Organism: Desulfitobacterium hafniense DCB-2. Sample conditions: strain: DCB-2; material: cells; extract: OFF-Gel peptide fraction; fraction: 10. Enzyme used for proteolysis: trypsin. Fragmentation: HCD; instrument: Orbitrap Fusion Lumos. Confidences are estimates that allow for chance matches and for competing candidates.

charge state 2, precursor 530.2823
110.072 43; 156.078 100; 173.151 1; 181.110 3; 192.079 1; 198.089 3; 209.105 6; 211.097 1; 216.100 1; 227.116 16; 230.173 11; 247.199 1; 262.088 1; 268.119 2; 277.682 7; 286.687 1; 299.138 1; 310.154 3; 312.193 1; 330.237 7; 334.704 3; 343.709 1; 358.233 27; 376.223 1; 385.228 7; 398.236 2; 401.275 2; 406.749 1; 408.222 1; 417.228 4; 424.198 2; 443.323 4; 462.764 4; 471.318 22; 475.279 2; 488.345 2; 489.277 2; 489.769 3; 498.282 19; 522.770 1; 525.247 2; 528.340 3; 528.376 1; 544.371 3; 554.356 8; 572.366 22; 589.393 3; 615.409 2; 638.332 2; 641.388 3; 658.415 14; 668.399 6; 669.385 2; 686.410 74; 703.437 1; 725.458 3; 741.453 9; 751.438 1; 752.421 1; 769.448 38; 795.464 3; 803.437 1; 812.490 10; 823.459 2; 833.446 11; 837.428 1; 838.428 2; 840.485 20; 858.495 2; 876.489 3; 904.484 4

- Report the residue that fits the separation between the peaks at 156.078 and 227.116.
  A residue mass of 71.037, that of alanine (A), matches the observed gap of 71.038.

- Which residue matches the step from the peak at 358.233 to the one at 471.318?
  The difference is 113.085, which corresponds to leucine or isoleucine (L/I), residue mass 113.084.

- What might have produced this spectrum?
  [TMT6plex]-QLTNM[Oxidation]AH 99%

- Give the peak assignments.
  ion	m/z
immonium H	110.072
y1	156.078
internal-TN-H2O	198.089
y2-H2O	209.105
internal-TN	216.100
y2	227.116
intact tag	230.173
internal-NM[Oxidation]	262.088
y3-CH4SO	310.154
a1	330.237
b1	358.233
y4-CH4SO	424.198
a2	443.323
b2	471.318
p-CH4SO++	498.282
y5-CH4SO	525.247
a3	544.371
b3-H2O	554.356
b3	572.366
y6-CH4SO	638.332
a4	658.415
b4-H2O	668.399
b4-NH3	669.385
b4	686.410
b5-CH4SO	769.448
b5	833.446
b6-CH4SO	840.485
a6	876.489
b6	904.484